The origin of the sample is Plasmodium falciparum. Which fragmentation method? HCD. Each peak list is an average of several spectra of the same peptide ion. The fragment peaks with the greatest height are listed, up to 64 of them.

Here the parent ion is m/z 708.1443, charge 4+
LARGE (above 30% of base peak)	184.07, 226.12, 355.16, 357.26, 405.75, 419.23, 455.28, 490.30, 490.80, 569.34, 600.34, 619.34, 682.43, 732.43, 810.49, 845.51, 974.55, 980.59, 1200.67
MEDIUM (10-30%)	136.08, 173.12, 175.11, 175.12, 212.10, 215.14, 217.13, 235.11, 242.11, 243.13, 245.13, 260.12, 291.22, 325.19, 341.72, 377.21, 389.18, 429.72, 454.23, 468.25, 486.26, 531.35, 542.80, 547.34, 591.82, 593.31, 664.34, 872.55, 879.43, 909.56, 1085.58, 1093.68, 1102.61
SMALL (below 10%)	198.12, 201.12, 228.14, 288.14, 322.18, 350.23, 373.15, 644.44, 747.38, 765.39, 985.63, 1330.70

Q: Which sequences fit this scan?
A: {"[+144.1021]-LVPDIQVALFSATMPQEILELTTR": "very high"}

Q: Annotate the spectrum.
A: 569.34 = b(4), 810.49 = b(6), 732.43 = y(6), 619.34 = y(5), 419.23 = int(ALFS), 682.43 = b(5), 355.16 = int(PQE), 490.30 = y(4), 974.55 = y(8), 845.51 = y(7), 600.34 = y(10)++, 357.26 = b(2), 226.12 = int(PQ), 980.59 = b(8), 377.21 = y(3), 215.14 = int(LT), 468.25 = int(PQEI), 909.56 = b(7), 1102.61 = y(9), 542.80 = y(9)-H2O++, 175.12 = y(1), 260.12 = int(SAT), 454.23 = int(PDIQ), 591.82 = y(10)-NH3++, 242.11 = int(SAT-H2O), 243.13 = int(EI), 1093.68 = b(9), 235.11 = int(FS), 1085.58 = y(9)-NH3, 1330.70 = y(11), 228.14 = int(QV), 198.12 = int(PQ-CO)

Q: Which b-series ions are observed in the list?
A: b2, b4, b5, b6, b7, b8 and b9.

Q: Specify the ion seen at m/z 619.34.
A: The signal at m/z 619.34 corresponds to y(5), namely the last 5 residues (ELTTR), charge 1+.

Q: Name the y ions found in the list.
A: y1, y3, y4, y5, y6, y7, y8, y9, y10 and y11.